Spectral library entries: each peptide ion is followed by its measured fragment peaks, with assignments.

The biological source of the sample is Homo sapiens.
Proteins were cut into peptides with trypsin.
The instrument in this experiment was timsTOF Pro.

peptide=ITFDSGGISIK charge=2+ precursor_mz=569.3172
1. 298.1387;8
2. 315.1668;6 "internal SGGI"
3. 317.1089;4 "internal DSGG"
4. 347.2285;13 "y3+"
5. 349.2376;5
6. 350.1374;5 "internal FDS"
7. 402.1911;5
8. 412.2552;7
9. 430.2011;11
10. 464.1770;10
11. 480.1967;5
12. 499.2196;10
13. 506.7710;5
14. 513.7969;22
15. 517.3354;12 "y5+"
16. 533.1985;6
17. 556.3138;5
18. 574.3571;25 "y6+"
19. 612.3127;6
20. 618.2816;8
21. 628.2648;4
22. 646.2853;15
23. 660.3073;6 "b7-H2O+"
24. 661.3890;78 "y7+"
25. 678.3134;7 "b7+"
26. 723.4487;5
27. 729.3284;6
28. 732.3793;7
29. 758.4106;10 "y8-H2O+"
30. 768.3889;4
31. 776.4130;72 "y8+"
32. 776.4375;10
33. 778.4443;5
34. 800.4796;9
35. 800.4952;5
36. 801.4941;8
37. 923.4855;100 "y9+"
38. 929.5294;11
39. 980.5054;4
40. 1024.5299;55 "y10+"
Estimated confidence: firm, 99%

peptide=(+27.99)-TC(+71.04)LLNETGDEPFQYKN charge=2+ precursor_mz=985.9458
1. 227.0786;11
2. 247.1446;16
3. 261.1590;11 "y2+"
4. 275.1706;17
5. 304.0970;37 "b2+"
6. 312.1566;26
7. 381.1848;11
8. 417.1807;86 "b3+"
9. 424.2303;21
10. 425.2216;18
11. 503.1892;11
12. 530.2630;58 "b4+"
13. 552.2811;42 "y4+"
14. 582.2742;15
15. 616.2850;11
16. 655.2490;19
17. 714.3596;14
18. 773.3522;36 "b6+"
19. 796.4037;100 "y6+"
20. 798.4066;31
21. 808.8813;12
22. 856.3886;11 "b7-H2O+"
23. 857.3641;11 "b7-NH3+"
24. 874.4009;17 "b7+"
25. 915.4856;19
26. 969.5097;11
27. 976.4526;12
28. 977.4847;18
29. 977.9858;37
30. 987.9651;50
31. 988.0517;13
32. 1001.3455;10
33. 1046.4397;12 "b9+"
34. 1097.4879;28 "y9+"
35. 1099.6180;12
36. 1198.5435;12 "y10+"
37. 1199.5465;19
38. 1200.5270;12
39. 1328.5820;21
40. 1442.6086;16
Estimated confidence: good, 90%

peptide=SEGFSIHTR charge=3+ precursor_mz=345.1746
1. 194.8815;10
2. 235.1071;7 "internal FS"
3. 251.1541;7
4. 274.1005;6 "b3+"
5. 276.1680;11 "y2+"
6. 291.1565;6
7. 334.1441;12
8. 335.1833;7
9. 335.3705;5
10. 338.1772;9
11. 338.1859;6
12. 369.1997;12
13. 378.1906;8
14. 380.7092;7 "y6++"
15. 387.1958;7
16. 394.6922;8
17. 395.2123;12 "y3-H2O+"
18. 396.2030;24 "y3-NH3+"
19. 397.1992;9
20. 409.2199;8 "y7++"
21. 413.2261;66 "y3+"
22. 420.2299;11
23. 439.2283;11 "internal SIHT"
24. 456.2319;9
25. 478.2284;8
26. 482.2760;9
27. 495.2624;8
28. 511.2749;8
29. 526.3113;39 "y4+"
30. 553.2802;8
31. 566.3155;6
32. 569.3120;6
33. 577.3137;5
34. 578.3014;11
35. 579.3171;9
36. 596.3193;30 "y5-NH3+"
37. 613.3444;100 "y5+"
38. 661.3348;7
39. 707.3589;7
40. 817.4247;8 "y7+"
Estimated confidence: firm, 99%

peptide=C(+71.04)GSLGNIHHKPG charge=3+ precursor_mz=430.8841
1. 266.1615;48
2. 275.1275;24
3. 301.1870;15 "y3+"
4. 347.8423;15
5. 363.1192;12
6. 369.1768;17
7. 401.7152;13 "y7++"
8. 403.2202;38
9. 422.2161;38
10. 483.2204;13
11. 486.7775;17 "y9++"
12. 491.7558;14
13. 499.7642;22
14. 512.7724;12
15. 531.2812;18
16. 543.2690;21
17. 549.7991;15 "y11-H2O++"
18. 551.2795;14
19. 558.7988;18 "y11++"
20. 559.2712;29
21. 575.3047;32 "y5+"
22. 585.8062;100
23. 596.3036;30
24. 622.3325;12
25. 630.3464;13
26. 631.3488;19
27. 670.3438;16
28. 687.3669;82
29. 733.3511;25
30. 785.4077;14 "y7-NH3+"
31. 800.4616;21
32. 816.4061;13
33. 859.4534;57 "y8+"
34. 870.4332;20
35. 887.4883;16
36. 926.4875;21
37. 946.4470;19
38. 946.5208;15
39. 998.5181;29
40. 999.5080;14
Estimated confidence: firm, 99%